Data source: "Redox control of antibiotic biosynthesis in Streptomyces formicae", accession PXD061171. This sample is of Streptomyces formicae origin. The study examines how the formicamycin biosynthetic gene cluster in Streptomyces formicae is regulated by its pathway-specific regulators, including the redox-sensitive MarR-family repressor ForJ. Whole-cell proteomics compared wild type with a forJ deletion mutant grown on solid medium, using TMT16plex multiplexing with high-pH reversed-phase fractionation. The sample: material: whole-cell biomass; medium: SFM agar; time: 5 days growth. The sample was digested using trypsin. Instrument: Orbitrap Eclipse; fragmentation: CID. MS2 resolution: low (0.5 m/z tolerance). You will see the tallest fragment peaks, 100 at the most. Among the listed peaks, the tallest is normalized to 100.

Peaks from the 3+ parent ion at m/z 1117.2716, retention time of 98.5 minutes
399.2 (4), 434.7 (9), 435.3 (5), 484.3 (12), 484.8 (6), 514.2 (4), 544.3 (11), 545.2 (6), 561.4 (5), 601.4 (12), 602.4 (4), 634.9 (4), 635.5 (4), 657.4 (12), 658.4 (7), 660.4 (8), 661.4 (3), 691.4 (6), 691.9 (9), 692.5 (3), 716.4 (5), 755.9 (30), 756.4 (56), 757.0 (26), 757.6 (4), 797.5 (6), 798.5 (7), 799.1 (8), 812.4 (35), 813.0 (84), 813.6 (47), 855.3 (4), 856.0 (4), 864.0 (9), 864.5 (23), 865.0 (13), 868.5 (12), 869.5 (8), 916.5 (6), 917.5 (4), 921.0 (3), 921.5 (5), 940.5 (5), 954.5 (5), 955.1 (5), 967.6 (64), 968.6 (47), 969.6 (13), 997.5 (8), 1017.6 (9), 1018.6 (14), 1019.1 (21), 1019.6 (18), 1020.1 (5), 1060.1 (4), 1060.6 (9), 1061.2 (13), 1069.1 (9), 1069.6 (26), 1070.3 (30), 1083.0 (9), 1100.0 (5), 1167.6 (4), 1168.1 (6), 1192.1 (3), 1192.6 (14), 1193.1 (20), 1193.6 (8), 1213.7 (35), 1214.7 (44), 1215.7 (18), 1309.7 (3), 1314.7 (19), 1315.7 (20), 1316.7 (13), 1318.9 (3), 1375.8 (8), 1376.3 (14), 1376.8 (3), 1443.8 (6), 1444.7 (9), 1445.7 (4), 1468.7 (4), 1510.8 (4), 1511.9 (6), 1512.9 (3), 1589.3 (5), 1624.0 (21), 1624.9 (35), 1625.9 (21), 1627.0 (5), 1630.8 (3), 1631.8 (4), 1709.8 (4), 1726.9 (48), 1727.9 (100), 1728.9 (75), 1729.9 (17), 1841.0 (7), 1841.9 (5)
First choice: (tmtpro)-AGQVHAVPFGLEIPWETPVTSIDGQQLR [very high, 99%]
Modified residues: a TMTpro tag on the N-terminus
Precursor mass error: +4.1 ppm
Explained intensity: 36%
Bond coverage: 17 of 27
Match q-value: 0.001
Protein match: Putative sporulation-control protein (KY5_1696, A0A291Q5K7)
Protein's organism: Streptomyces formicae
Observed mass: 3348.793 Da
Order not fixed by the main ion series: A1-Q3, P8-F9, L11-E12, P14-W15, P18-V19, S21-I22, Q25-R28
Labelled peaks: 434.7 -> b6^2 | 484.3 -> b7^2 | 544.3 -> y4 | 561.4 -> b3 | 601.4 -> y5 | 602.4 -> y5 isotope | 634.9 -> b10^2 | 660.4 -> b4 | 661.4 -> b4 isotope | 716.4 -> y6 | 755.9 -> b12^2 | 797.5 -> b5 | 812.4 -> b13^2 or y7-NH3 | 864.0 -> y15^2 | 868.5 -> b6 | 869.5 -> b6 isotope | 916.5 -> y8 | 917.5 -> y8 isotope | 967.6 -> b7 | 968.6 -> b7 isotope | 1017.6 -> y9 | 1018.6 -> b16^2 | 1060.1 -> b17-H2O^2 | 1069.1 -> b17^2 | 1070.3 -> y19^2 | 1192.6 -> y21^2 | 1213.7 -> y11 | 1314.7 -> y12 | 1315.7 -> y12 isotope | 1443.8 -> y13 | 1510.8 -> b12 | 1624.0 -> b13 | 1709.8 -> y15-NH3 | 1726.9 -> y15